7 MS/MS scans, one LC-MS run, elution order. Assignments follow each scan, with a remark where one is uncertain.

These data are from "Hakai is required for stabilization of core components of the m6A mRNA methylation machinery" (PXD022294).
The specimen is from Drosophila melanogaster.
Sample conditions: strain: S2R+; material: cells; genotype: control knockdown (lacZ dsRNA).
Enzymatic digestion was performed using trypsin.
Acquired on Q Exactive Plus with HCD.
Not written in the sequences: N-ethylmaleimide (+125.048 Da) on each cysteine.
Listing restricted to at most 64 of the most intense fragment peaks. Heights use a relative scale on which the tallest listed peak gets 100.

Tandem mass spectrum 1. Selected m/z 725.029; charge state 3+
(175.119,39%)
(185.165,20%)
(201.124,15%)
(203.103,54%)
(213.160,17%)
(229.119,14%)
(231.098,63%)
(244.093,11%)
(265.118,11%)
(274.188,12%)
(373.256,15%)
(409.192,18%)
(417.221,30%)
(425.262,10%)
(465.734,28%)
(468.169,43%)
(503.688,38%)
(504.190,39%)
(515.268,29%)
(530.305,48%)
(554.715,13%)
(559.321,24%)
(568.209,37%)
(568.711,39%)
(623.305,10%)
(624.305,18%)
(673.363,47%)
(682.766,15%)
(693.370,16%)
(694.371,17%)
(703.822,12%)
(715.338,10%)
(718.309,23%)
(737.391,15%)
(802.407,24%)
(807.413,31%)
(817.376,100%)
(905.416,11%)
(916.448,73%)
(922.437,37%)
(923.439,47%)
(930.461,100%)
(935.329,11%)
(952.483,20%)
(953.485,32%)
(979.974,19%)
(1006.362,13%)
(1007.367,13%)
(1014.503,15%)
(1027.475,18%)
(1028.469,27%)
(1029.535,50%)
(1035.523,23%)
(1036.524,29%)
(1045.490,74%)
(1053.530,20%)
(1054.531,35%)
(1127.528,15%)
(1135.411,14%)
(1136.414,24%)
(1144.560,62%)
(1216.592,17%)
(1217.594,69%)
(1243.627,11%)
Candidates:
#1 M(diox)AKPEEVLVVENENGEVVR (0.75)
Measured neutral mass: 2172.065 Da
Matched peaks:
175.12 → y1+
274.19 → y2+
373.26 → y3+
559.32 → y5+
673.36 → y6+
802.41 → y7+
916.45 → y8+
1045.49 → y9+
1144.56 → y10+
1243.63 → y11+
718.31 → b6+
817.38 → b7+
409.19 → b7++
930.46 → b8+
465.73 → b8++
1029.54 → b9+
515.27 → b9++
1027.48 → y9-H2O+
1028.47 → y9-NH3+
1127.53 → y10-NH3+
185.17 → VL-CO internal
201.12 → EV-CO internal
213.16 → VL internal
229.12 → EV internal
244.09 → EN internal

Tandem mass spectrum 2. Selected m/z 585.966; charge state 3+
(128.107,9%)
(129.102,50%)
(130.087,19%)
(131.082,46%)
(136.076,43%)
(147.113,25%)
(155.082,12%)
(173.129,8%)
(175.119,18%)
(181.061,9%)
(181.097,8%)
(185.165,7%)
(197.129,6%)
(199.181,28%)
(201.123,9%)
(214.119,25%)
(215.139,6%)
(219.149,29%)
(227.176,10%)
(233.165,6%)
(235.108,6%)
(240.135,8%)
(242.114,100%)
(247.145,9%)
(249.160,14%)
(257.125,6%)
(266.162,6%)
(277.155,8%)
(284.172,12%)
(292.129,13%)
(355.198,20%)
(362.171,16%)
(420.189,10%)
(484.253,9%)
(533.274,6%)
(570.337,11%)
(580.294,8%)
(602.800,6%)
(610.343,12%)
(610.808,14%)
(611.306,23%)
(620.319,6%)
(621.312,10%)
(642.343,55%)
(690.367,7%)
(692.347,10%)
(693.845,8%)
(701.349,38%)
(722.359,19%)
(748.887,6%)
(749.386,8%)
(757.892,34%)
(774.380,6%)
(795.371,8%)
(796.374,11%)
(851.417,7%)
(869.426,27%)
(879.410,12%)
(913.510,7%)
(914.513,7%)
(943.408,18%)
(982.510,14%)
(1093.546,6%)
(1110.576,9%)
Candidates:
#1 (+26)-SQIYQQLFTHAEHK (0.75)
Measured neutral mass: 1754.876 Da
Matched peaks:
147.11 → y1+
284.17 → y2+
484.25 → y4+
621.31 → y5+
722.36 → y6+
869.43 → y7+
982.51 → y8+
1110.58 → y9+
701.35 → y11++
757.89 → y12++
242.11 → b2+
355.20 → b3+
774.38 → b6+
129.10 → y1-H2O+
130.09 → y1-NH3+
266.16 → y2-H2O+
851.42 → y7-H2O+
1093.55 → y9-NH3+
610.81 → y10-H2O++
611.31 → y10-NH3++
692.35 → y11-H2O++
748.89 → y12-H2O++
749.39 → y12-NH3++
214.12 → a2+
580.29 → p-NH3+++
249.16 → IY-CO internal
257.13 → QQ internal
277.16 → IY internal
292.13 → YQ internal
420.19 → YQQ internal
533.27 → QIYQ internal
136.08 → Y immonium

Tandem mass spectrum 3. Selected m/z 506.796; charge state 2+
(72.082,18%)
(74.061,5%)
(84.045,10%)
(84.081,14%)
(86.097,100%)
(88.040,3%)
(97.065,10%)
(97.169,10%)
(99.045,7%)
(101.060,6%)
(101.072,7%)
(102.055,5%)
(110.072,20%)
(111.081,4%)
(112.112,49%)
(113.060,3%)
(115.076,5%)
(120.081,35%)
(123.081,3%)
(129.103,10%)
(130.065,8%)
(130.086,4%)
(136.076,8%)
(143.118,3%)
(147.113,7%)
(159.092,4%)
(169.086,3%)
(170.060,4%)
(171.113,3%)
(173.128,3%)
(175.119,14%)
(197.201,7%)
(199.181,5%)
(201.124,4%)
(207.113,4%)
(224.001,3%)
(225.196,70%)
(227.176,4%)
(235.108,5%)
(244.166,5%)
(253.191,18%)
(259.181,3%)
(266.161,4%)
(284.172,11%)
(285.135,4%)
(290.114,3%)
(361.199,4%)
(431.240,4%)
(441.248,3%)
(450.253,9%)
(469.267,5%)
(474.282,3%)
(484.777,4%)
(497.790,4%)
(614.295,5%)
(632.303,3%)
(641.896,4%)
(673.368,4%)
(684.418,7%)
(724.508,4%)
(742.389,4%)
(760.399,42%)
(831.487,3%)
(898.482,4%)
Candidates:
#1 (+26)-ILSELFHK (0.55)
Measured neutral mass: 1011.577 Da
Matched peaks:
147.11 → y1+
284.17 → y2+
431.24 → y3+
673.37 → y5+
760.40 → y6+
253.19 → b2+
469.27 → b4+
129.10 → y1-H2O+
130.09 → y1-NH3+
266.16 → y2-H2O+
742.39 → y6-H2O+
112.11 → a1+
225.20 → a2+
497.79 → p-H2O++
173.13 → LS-CO internal
201.12 → LS internal
285.14 → FH internal
84.05 → E-H2O immonium
84.08 → K-NH3 immonium
86.10 → L/I immonium
102.06 → E immonium
110.07 → H immonium
120.08 → F immonium

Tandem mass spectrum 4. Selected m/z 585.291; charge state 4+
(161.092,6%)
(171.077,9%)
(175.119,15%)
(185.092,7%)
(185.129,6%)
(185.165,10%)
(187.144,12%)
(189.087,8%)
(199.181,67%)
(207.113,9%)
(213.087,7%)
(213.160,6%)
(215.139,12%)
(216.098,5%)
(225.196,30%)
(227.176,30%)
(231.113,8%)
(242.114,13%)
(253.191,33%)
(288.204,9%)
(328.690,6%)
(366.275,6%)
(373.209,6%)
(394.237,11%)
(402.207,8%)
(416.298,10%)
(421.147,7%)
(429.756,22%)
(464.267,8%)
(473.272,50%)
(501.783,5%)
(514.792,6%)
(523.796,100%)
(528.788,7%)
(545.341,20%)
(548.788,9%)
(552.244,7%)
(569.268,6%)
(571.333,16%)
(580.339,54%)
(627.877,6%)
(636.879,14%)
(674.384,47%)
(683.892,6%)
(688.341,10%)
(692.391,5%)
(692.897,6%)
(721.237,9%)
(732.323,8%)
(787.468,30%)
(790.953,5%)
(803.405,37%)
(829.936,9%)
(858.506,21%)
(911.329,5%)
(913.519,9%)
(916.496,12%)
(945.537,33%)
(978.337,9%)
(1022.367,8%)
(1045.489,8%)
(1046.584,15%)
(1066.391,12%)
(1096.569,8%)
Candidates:
#1 LLPDTTDEQLLTSALEEKLR + an iron(III) ion in place of three protons (+52.911 Da) (site open) (0.90)
Measured neutral mass: 2337.135 Da
Matched peaks:
175.12 → y1+
288.20 → y2+
416.30 → y3+
545.34 → y4+
674.38 → y5+
787.47 → y6+
394.24 → y6++
858.51 → y7+
429.76 → y7++
945.54 → y8+
473.27 → y8++
1046.58 → y9+
523.80 → y9++
580.34 → y10++
636.88 → y11++
227.18 → b2+
1066.39 → b9+
328.69 → y5-H2O++
464.27 → y8-H2O++
514.79 → y9-H2O++
571.33 → y10-H2O++
627.88 → y11-H2O++
692.39 → y12-NH3++
199.18 → a2+
161.09 → TS-CO internal
171.08 → TS-H2O internal
185.13 → AL internal
187.14 → LT-CO internal
189.09 → TS internal
215.14 → LT internal
373.21 → LTSA internal
692.90 → y12-NH3++ 13C

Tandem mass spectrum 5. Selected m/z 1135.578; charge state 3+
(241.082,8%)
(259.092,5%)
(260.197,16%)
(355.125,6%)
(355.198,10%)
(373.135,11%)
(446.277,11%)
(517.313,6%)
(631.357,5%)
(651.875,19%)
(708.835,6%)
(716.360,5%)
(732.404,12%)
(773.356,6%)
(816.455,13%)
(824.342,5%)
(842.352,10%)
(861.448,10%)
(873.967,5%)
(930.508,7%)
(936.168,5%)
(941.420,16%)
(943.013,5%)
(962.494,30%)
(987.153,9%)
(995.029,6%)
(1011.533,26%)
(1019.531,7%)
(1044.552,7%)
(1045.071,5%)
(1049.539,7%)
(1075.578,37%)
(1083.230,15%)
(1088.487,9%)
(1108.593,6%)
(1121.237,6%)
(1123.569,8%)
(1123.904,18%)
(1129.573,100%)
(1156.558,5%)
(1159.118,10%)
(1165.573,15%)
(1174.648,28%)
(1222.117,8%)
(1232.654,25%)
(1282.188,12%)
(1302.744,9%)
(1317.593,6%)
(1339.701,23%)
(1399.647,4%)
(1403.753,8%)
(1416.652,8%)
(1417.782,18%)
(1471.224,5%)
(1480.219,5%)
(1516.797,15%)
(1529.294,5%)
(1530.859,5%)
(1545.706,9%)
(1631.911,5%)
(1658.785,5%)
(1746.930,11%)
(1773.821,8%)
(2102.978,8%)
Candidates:
#1 (ac)-DTNPEKDVFTQVEIDTLDKVITETNAWLK (0.65)
Measured neutral mass: 3403.712 Da
Matched peaks:
260.20 → y2+
446.28 → y3+
517.31 → y4+
631.36 → y5+
732.40 → y6+
861.45 → y7+
962.49 → y8+
1075.58 → y9+
1174.65 → y10+
1302.74 → y11+
651.88 → y11++
1530.86 → y13+
1631.91 → y14+
816.46 → y14++
1746.93 → y15+
873.97 → y15++
930.51 → y16++
995.03 → y17++
1108.59 → y19++
1159.12 → y20++
1232.65 → y21++
1282.19 → y22++
1339.70 → y23++
1403.75 → y24++
1516.80 → y26++
1011.53 → y26+++
1083.23 → y28+++
259.09 → b2+
373.14 → b3+
842.35 → b7+
941.42 → b8+
1088.49 → b9+
1317.59 → b11+
708.84 → b12++
1545.71 → b13+
773.36 → b13++
1658.79 → b14+
1773.82 → b15+
2102.98 → b18+
1165.57 → b20++
1222.12 → b21++
1480.22 → b26++
241.08 → b2-H2O+
355.13 → b3-H2O+
824.34 → b7-H2O+
1399.65 → b12-NH3+
1156.56 → b20-H2O++
1471.22 → b26-H2O++
1129.57 → p-H2O+++
355.20 → PEK internal
716.36 → PEKDVF internal

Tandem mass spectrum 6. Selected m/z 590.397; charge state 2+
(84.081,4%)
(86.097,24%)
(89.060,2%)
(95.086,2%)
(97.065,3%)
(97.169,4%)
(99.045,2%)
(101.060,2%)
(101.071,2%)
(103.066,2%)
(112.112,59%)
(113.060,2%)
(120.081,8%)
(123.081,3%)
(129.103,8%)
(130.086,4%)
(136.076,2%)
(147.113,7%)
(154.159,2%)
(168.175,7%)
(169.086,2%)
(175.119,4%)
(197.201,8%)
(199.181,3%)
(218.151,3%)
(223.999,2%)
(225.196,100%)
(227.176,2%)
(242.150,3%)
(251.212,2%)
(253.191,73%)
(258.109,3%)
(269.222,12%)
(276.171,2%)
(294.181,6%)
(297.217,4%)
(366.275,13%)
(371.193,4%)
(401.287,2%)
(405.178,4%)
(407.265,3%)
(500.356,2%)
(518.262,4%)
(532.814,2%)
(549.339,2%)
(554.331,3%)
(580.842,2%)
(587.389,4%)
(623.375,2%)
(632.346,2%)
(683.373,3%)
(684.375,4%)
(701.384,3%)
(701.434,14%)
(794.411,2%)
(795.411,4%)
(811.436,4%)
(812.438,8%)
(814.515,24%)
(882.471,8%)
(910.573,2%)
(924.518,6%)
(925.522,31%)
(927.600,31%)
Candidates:
#1 (+26)-LLLLNSVLLR (0.85)
Measured neutral mass: 1178.779 Da
Matched peaks:
175.12 → y1+
401.29 → y3+
500.36 → y4+
587.39 → y5+
701.43 → y6+
814.52 → y7+
927.60 → y8+
253.19 → b2+
366.28 → b3+
910.57 → y8-NH3+
112.11 → a1+
225.20 → a2+
199.18 → LL-CO internal
227.18 → LL internal
86.10 → L/I immonium

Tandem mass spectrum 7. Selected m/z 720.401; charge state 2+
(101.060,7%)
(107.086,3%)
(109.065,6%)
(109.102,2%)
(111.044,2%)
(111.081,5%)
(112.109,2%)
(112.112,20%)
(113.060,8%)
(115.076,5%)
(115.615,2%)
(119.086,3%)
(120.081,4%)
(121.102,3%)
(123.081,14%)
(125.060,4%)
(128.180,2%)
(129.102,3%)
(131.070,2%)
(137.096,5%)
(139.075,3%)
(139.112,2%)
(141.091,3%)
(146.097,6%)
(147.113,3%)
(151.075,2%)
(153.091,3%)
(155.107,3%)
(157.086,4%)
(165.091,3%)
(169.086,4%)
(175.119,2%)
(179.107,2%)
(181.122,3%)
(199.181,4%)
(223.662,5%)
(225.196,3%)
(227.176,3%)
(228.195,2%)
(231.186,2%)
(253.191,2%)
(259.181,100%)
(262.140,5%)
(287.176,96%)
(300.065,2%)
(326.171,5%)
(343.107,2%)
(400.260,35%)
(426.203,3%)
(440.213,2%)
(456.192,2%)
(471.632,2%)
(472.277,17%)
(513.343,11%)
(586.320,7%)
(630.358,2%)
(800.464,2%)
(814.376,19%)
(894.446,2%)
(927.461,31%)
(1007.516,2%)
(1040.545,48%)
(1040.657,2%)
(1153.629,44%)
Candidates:
#1 (+26)-FLIILCNPLDK (0.75)
Measured neutral mass: 1438.787 Da
Matched peaks:
147.11 → y1+
262.14 → y2+
472.28 → y4+
586.32 → y5+
814.38 → y6+
927.46 → y7+
1040.55 → y8+
1153.63 → y9+
287.18 → b2+
400.26 → b3+
513.34 → b4+
129.10 → y1-H2O+
146.10 → a1+
259.18 → a2+
199.18 → LI-CO internal
227.18 → LI internal
326.17 → PLD internal
343.11 → CN internal
440.21 → NPLD internal
456.19 → LCN internal
120.08 → F immonium